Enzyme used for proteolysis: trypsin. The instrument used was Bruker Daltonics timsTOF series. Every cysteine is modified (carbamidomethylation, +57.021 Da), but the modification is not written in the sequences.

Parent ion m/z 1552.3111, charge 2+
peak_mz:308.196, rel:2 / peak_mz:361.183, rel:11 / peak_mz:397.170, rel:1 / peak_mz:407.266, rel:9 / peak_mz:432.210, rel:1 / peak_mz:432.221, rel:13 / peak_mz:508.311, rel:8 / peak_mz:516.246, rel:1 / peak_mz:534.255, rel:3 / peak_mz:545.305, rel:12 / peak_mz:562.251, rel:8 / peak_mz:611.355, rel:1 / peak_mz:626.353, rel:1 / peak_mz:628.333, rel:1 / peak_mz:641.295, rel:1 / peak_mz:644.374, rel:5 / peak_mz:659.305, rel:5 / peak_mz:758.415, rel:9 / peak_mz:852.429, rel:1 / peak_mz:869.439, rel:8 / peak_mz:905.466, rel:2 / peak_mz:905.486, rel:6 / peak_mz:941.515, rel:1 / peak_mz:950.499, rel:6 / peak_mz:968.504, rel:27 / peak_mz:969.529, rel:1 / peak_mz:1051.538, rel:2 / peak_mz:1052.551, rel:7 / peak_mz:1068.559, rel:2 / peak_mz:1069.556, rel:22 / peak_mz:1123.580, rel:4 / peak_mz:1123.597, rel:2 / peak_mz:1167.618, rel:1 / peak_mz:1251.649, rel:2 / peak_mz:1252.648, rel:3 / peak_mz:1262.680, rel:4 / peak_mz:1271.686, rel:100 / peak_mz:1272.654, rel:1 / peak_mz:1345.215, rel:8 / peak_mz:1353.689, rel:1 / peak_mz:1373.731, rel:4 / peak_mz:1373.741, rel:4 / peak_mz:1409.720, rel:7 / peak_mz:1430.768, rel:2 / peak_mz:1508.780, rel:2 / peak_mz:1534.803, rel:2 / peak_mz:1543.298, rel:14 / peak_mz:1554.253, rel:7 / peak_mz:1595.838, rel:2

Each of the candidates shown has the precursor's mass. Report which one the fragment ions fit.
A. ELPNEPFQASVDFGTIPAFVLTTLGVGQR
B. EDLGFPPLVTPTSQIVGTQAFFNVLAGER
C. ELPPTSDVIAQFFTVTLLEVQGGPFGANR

Final answer: B, EDLGFPPLVTPTSQIVGTQAFFNVLAGER. How many b and y ions does each candidate match? 0 for A, 21 for B and 0 for C.

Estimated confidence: 99%
Assigned peaks:
y3: 361.183
y4: 432.221
y5: 545.305
y6: 644.374
y7: 758.415
y8: 905.486
y9: 1052.551
y10: 1123.597
y11: 1251.649
y13: 1409.720
y14: 1508.780
y20^2: 1068.559
y24^2: 1271.686
y25^2: 1345.215
y26^2: 1373.731
b5: 562.251
b6: 659.305
b8: 869.439
b9: 968.504
b10: 1069.556
b15: 1595.838
y24-H2O^2: 1262.680
b4-H2O: 397.170
b6-H2O: 641.295
b9-H2O: 950.499
b10-H2O: 1051.538
a5: 534.255
parent-H2O^2: 1543.298
int. PPL: 308.196
int. PPLV: 407.266
int. PPLVT: 508.311
int. PTSQIV: 626.353